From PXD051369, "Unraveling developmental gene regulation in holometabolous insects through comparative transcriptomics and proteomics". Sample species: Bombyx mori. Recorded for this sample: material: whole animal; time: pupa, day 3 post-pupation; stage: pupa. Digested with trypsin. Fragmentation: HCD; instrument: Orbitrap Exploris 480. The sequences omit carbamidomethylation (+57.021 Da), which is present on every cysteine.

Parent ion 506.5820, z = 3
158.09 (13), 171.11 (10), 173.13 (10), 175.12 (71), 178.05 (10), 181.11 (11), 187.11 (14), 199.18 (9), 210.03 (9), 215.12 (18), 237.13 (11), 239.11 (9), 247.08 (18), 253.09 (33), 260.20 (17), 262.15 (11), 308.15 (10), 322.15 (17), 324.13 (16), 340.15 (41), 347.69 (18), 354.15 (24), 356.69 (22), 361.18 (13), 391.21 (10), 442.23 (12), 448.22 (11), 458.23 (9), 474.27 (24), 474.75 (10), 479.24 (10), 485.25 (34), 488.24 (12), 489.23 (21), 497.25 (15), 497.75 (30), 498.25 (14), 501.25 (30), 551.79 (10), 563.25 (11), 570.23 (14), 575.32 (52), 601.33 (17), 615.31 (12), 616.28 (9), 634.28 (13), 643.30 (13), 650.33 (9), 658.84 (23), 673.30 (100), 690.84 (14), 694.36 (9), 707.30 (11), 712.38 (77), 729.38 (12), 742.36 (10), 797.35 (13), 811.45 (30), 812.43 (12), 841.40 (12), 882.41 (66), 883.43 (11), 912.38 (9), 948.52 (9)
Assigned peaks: y1 at 175.12, y3 at 361.18, y4 at 474.27, y5 at 575.32, y6 at 712.38, y6++ at 356.69, y7 at 811.45, y8 at 948.52, y8++ at 474.75, y12++ at 690.84, b2 at 253.09, b5 at 570.23, b6 at 707.30, b6++ at 354.15, y1-NH3 at 158.09, y6-H2O at 694.36, y6-H2O++ at 347.69, y12-CH4SO++ at 658.84, b6-CH4SO at 643.30, p-CH4SO+++ at 485.25
Possible sequences:
1. HDVM(ox)AHVHTLGER [0.99]
Modifications: oxidation on M4
Elemental formula: C63H100N22O20S
Precursor mass error: +2.4 ppm
Intensity explained: 41%
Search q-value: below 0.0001
Protein match: Adenylosuccinate lyase (A0A8R1WLQ0)
Location: 91-103
Precursor neutral mass: 1516.724 Da
Order taken from the database: V3-A5, G11-E12